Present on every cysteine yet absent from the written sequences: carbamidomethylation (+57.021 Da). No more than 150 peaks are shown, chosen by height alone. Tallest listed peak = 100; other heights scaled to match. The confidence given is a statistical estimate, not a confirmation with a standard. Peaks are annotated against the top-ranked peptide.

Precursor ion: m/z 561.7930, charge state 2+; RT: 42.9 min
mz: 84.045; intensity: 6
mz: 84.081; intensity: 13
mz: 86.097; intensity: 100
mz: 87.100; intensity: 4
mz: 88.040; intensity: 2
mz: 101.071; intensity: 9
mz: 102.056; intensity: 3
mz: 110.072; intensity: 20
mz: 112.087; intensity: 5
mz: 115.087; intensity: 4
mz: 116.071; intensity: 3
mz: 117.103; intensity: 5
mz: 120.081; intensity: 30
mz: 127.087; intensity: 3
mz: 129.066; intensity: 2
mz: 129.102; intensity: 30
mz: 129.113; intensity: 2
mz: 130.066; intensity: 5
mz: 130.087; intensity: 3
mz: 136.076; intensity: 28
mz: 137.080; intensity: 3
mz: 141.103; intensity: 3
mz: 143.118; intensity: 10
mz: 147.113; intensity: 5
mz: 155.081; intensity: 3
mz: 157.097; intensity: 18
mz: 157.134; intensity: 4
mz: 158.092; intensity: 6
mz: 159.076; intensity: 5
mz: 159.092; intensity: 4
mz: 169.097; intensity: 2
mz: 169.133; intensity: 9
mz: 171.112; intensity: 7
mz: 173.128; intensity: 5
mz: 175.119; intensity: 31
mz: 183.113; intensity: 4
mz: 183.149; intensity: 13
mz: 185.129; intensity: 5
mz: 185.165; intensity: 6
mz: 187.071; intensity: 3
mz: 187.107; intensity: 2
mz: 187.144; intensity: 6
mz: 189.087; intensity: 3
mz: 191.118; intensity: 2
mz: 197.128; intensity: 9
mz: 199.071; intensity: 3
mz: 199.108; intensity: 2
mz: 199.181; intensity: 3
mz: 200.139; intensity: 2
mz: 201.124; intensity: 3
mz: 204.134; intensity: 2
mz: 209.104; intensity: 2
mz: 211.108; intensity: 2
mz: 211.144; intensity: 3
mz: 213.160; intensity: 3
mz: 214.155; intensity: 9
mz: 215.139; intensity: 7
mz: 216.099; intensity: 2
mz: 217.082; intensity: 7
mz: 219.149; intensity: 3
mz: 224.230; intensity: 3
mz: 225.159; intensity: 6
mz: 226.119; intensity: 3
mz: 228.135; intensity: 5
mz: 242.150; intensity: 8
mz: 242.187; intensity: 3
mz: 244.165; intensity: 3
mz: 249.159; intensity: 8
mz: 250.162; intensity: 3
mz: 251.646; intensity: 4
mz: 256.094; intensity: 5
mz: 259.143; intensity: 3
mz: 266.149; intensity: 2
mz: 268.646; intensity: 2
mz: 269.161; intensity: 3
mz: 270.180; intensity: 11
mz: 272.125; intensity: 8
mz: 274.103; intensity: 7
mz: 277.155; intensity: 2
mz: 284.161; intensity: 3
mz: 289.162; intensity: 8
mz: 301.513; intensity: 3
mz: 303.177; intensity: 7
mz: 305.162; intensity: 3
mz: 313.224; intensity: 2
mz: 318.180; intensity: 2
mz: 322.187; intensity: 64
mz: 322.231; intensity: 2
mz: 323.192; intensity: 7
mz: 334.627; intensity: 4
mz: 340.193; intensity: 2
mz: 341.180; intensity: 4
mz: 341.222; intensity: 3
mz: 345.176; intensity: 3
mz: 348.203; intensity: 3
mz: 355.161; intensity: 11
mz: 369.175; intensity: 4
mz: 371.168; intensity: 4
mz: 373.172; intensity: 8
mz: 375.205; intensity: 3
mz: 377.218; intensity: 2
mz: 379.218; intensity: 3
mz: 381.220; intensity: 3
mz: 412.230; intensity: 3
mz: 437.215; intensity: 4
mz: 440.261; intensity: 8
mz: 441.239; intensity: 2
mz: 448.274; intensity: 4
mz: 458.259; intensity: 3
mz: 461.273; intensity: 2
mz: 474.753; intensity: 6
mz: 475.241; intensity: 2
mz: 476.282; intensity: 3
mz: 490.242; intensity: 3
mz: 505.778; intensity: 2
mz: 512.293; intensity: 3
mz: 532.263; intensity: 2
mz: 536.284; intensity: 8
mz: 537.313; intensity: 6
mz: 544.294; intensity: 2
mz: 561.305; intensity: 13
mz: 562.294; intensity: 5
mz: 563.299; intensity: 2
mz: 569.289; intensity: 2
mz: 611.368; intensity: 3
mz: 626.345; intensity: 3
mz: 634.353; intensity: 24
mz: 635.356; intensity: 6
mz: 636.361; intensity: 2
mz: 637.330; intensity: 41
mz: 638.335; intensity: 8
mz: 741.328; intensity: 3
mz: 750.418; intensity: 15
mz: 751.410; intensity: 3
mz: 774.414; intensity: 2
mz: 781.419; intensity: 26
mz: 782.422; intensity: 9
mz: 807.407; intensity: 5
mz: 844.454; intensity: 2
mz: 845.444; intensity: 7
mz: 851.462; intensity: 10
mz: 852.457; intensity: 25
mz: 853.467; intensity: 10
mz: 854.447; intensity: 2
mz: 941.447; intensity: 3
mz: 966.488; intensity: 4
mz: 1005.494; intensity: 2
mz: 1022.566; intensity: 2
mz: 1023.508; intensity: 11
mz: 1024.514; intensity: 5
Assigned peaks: 175.119 = y(1) +R | 322.187 = y(2) +F | 437.215 = y(3) +D | 536.284 = y(4) +V | 637.330 = y(5) +T | 750.418 = y(6) +I | 851.462 = y(7) +T | 966.488 = y(8) +D | 1023.508 = y(9) +G | 157.097 = b(2) +VG | 272.125 = b(3) +D | 373.172 = b(4) +T | 158.092 = y(1)-17 | 305.162 = y(2)-17 | 475.241 = y(8)-17^2 | 1005.494 = y(9)-18 | 355.161 = b(4)-18 | 569.289 = b(6)-18 | 129.102 = a(2) | 345.176 = a(4) | 173.128 = internal TV-28 | 183.113 = internal TV-18 | 187.144 = internal TI-28 | 189.087 = internal DT-28 | 197.128 = internal TI-18 | 199.071 = internal DT-18 | 201.124 = internal TV | 215.139 = internal TI | 217.082 = internal DT | 256.094 = internal GDT-18 | 274.103 = internal GDT | 86.097 = L/I immonium | 88.040 = D immonium | 112.087 = R-17 immonium | 120.081 = F immonium | 129.113 = R immonium | 87.100 = L/I immonium isotope | 323.192 = y(2) isotope | 638.335 = y(5) isotope | 1024.514 = y(9) isotope
Proposed peptide: VGDTITVDFR
Confidence: 99%
Chemical formula: C49H79N13O17
Error: -0.2 ppm
Matched intensity: 47%
Backbone bonds with an ion: 9 of 9
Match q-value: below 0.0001
Residues the ladder does not order: none

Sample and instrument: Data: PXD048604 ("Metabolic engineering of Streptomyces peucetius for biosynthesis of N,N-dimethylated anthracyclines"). The sample comes from Streptomyces peucetius subsp. caesius. Cleavage enzyme: trypsin. The fragmentation method was HCD, and the measurements were made on Q Exactive HF.